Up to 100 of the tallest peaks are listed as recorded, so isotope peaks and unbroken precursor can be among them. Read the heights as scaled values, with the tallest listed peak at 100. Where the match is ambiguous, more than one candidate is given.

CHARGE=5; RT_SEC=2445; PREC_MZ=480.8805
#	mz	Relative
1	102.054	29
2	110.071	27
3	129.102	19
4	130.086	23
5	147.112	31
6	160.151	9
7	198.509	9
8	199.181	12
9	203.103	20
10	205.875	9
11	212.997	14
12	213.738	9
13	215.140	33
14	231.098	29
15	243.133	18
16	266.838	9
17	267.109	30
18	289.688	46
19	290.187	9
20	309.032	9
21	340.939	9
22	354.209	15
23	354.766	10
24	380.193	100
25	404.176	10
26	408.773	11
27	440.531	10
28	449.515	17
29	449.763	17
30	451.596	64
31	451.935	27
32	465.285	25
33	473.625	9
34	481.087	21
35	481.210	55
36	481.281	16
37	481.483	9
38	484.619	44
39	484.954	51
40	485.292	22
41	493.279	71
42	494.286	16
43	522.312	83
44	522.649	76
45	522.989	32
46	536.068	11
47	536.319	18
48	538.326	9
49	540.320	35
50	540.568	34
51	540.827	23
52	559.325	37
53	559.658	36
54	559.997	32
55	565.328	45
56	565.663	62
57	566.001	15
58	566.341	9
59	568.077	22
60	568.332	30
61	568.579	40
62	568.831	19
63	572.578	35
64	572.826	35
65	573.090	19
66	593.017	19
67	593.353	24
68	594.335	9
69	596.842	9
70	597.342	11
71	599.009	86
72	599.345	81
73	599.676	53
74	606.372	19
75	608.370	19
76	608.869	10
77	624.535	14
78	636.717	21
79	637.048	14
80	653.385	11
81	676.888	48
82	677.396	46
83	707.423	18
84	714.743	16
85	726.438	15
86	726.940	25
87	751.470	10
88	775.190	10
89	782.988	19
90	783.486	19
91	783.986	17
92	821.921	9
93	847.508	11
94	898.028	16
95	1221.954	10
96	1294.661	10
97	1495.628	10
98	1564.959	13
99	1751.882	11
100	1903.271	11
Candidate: LEHLITELVHQRDVTRSLIK
Conf.: almost certain, 99%
PTMs: none | Chemical formula: C106H182N32O31 | Mass error: +0.5 ppm | Cleavages seen: 11 of 19 | Organism: Homo sapiens | Order not shown by the fragments: L1-E2, Q11-D13, V14-I19
Annotated peaks: 102.054 imm E | 110.071 imm H | 129.102 y1-H2O | 130.086 y1-NH3 | 147.112 y1 | 203.103 internal TE-CO | 215.140 a2 | 231.098 internal TE | 243.133 b2 | 267.109 internal EH | 354.209 b6^2 | 380.193 b3 | 408.773 y7^2 | 451.596 y11^3 | 465.285 a4 | 484.619 y12^3 | 484.954 y12^3 13C | 485.292 y12^3 13C2 | 493.279 b4 | 494.286 b4 13C | 522.312 y13^3 | 522.649 y13^3 13C | 565.328 y14^3 | 565.663 y14^3 13C | 566.001 y14^3 13C2 | 599.009 y15^3 | 599.345 y15^3 13C | 599.676 y15^3 13C2 | 606.372 b5 | 608.370 y10^2 | 608.869 y10^2 13C | 636.717 y16^3 | 637.048 y16^3 13C | 676.888 y11^2 | 677.396 y11^2 13C | 707.423 b6 | 726.438 y12^2 | 726.940 y12^2 13C | 898.028 y15^2 | 1564.959 y13

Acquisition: The sample comes from Homo sapiens. The digesting enzyme was trypsin. MS/MS fragmentation: HCD.